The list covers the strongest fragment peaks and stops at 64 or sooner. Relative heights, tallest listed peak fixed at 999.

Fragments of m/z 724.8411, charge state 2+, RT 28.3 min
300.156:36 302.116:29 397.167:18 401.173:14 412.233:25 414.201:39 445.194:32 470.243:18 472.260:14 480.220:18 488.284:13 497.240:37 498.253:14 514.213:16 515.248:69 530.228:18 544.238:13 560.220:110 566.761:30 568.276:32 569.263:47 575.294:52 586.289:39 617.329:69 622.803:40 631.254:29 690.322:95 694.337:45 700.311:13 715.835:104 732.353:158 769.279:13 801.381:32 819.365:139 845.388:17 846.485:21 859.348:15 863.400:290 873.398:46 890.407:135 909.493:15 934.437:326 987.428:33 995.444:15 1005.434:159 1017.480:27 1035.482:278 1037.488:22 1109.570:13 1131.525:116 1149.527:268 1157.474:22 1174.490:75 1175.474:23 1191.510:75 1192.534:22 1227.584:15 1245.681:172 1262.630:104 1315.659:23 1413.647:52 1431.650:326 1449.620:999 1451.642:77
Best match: DALNTAMDEELAR
Conf.: near certain
Molecular formula: C58H97N17O24S; Calculated mass: 1447.6613 Da; Intensity explained: 39%; Cleavages seen: 7 of 12; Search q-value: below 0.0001; Protein match: Pyruvate dehydrogenase E1 component subunit beta (AM587_10011938, W2HYE5); Location: 35-47; Organism: Phytophthora nicotianae; Order not fixed by the main ion series: D1-L3, E10-R13
Ion assignments: 488.284 (y4), 617.329 (y5), 732.353 (y6), 863.400 (y7), 934.437 (y8), 1035.482 (y9), 1149.527 (y10), 300.156 (b3), 414.201 (b4), 515.248 (b5), 586.289 (b6), 845.388 (y7-H2O), 1017.480 (y9-H2O), 1131.525 (y10-H2O), 566.761 (y10-NH3++), 622.803 (y11-H2O++), 497.240 (b5-H2O), 568.276 (b6-H2O), 569.263 (b6-NH3), 715.835 (parent-H2O++)

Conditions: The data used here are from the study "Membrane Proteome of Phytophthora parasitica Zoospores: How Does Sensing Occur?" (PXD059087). The specimen is from Phytophthora nicotianae. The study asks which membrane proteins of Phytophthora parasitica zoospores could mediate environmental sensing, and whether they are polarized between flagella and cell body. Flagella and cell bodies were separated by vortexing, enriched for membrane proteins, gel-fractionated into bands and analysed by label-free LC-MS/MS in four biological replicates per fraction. Conditions of this sample: material: zoospore flagella membrane fraction; time: zoospore stage; medium: V8 liquid medium, then 2% water agar for 7 days, zoospores released in water; extract: membrane-enriched (Mem-PER), SDS-PAGE gel band in-gel tryptic digest. The sample was digested using trypsin. MS instrument: timsTOF Pro.